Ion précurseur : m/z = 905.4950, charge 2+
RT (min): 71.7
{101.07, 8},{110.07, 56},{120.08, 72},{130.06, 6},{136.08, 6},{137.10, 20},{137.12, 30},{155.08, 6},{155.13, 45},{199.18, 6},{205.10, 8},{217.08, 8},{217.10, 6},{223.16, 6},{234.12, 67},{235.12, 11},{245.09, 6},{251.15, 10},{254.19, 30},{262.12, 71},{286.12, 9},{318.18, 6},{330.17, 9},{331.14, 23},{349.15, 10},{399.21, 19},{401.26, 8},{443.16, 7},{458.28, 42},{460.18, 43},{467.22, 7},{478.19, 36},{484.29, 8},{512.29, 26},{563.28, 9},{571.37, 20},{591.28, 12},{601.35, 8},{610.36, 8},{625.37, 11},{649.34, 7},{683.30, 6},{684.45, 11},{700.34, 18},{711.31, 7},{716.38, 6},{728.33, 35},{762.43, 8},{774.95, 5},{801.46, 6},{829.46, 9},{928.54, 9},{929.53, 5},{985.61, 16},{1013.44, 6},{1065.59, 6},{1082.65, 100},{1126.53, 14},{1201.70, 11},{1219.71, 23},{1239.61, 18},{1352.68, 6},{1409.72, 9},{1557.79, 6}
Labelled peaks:
imm(H): 110.07
imm(F): 120.08
y1-H2O+: 137.12
int. PG: 155.08
y1+: 155.13
int. GF: 205.10
int. IH-CO: 223.16
a2+: 234.12
b2-NH3+: 245.09
int. IH: 251.15
y2+: 254.19
b2+: 262.12
int. PGM: 286.12
int. IGF: 318.18
int. SEI: 330.17
b3-H2O+: 331.14
b3+: 349.15
int. PGML: 399.21
y3+: 401.26
y4+: 458.28
b4-H2O+: 460.18
int. SEIH: 467.22
b4+: 478.19
int. PGMLL: 512.29
a5+: 563.28
y5+: 571.37
b5+: 591.28
y11++: 610.36
int. PGMLLI: 625.37
y6+: 684.45
a6+: 700.34
b6-NH3+: 711.31
b6+: 728.33
y14++: 774.95
y9+: 985.61
b9+: 1013.44
y10+: 1082.65
b10+: 1126.53
y11+: 1219.71
b11+: 1239.61
b13+: 1409.72
Candidate peptides:
#1 NFSEIHPGMLLIGFVK[+8.0142] [very high, 99%]
Modifications: a heavy SILAC label on K16
Molecular formula: C79[13C]6H132N18[15N]2O21S
Calculated monoisotopic mass: 1808.9739 Da
Error: +0.9 ppm
Cleavages seen: 13 of 15
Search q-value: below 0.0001
From protein: Protein RRP5 homolog (PDCD11, Q14690)
Location: 722-737
Taxon: Homo sapiens
Precursor neutral mass: 1808.975 Da
Residues the ladder does not order: N1-F2, G8-M9

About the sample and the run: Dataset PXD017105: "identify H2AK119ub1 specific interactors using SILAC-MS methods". The origin of the sample is Homo sapiens. Proteolysis: trypsin. Fragment spectra were generated by HCD and measured on Q Exactive.